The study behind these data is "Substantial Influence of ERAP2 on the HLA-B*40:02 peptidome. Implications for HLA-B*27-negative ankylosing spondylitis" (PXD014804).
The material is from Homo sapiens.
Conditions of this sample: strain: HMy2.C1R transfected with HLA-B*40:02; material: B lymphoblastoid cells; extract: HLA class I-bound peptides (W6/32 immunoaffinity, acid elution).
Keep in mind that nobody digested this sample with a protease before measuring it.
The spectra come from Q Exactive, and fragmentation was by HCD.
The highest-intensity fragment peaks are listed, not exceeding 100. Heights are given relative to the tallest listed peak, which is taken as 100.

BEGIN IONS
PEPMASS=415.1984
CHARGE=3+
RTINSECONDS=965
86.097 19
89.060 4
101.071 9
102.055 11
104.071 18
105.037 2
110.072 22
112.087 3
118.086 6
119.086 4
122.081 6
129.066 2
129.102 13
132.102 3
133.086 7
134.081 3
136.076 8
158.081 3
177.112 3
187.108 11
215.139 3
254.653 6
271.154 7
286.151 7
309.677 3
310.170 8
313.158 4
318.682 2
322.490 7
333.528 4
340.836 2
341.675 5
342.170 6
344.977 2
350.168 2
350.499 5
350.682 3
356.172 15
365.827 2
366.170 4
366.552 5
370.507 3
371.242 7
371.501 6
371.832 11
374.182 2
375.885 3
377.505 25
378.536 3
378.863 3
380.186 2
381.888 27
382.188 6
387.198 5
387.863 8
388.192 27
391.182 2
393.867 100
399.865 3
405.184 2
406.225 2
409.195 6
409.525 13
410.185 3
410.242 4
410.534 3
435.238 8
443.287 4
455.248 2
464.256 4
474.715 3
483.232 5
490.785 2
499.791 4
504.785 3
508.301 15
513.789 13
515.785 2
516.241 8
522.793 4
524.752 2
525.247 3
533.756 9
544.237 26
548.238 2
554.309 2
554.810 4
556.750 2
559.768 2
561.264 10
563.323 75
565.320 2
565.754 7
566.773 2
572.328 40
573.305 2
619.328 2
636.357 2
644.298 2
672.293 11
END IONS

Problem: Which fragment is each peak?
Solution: 132.102 y(1) +L, 435.238 y(3) +RM[+15.9949], 350.682 y(5) 2+ +QH, 286.151 b(2) +RE, 544.237 b(4) +EE, 672.293 b(5) +Q, 405.184 b(6) 2+ +H, 483.232 b(7) 2+ +R, 556.750 b(8) 2+ +M[+15.9949], 215.139 y(2)-CH4SO, 371.242 y(3)-CH4SO, 508.301 y(4)-CH4SO, 636.357 y(5)-CH4SO, 318.682 y(5)-CH4SO 2+, 342.170 y(5)-NH3 2+, 474.715 b(7)-NH3 2+, 548.238 b(8)-NH3 2+, 387.198 a(3), 516.241 a(4), 644.298 a(5), 393.867 prec-CH4SO 3+, 409.195 prec-H2O 3+, 409.525 prec-NH3 3+, 86.097 immonium L/I, 101.071 immonium Q, 102.055 immonium E, 110.072 immonium H, 112.087 immonium R-NH3

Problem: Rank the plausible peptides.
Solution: REEEQHRM[+15.9949]L (0.98)

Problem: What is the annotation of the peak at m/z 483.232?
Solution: What appears at m/z 483.232 is b(7) 2+, namely the first 7 residues (REEEQHR), charge 2+.

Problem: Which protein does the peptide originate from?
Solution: Aryl hydrocarbon receptor repressor (AHRR, A9YTQ3), residues 377 to 385.